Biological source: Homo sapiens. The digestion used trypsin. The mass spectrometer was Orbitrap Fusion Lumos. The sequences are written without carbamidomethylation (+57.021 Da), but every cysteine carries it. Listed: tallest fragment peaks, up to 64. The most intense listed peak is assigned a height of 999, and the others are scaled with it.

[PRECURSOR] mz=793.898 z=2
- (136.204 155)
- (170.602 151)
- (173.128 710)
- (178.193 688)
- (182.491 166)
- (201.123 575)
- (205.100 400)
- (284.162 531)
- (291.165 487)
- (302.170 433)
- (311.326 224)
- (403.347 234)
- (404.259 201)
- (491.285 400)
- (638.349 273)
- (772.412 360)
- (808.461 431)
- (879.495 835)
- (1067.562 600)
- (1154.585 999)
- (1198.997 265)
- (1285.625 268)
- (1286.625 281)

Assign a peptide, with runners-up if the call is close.
SLTMSGMAGLFSISGK
Certainty: high, 99%
Also possible: n/a

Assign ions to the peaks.
m/z 173.128: a2
m/z 201.123: b2
m/z 284.162: b3-H2O
m/z 291.165: y3
m/z 302.170: b3
m/z 491.285: y5
m/z 638.349: y6
m/z 808.461: y8
m/z 879.495: y9
m/z 1067.562: y11
m/z 1154.585: y12
m/z 1285.625: y13
m/z 1286.625: y13+i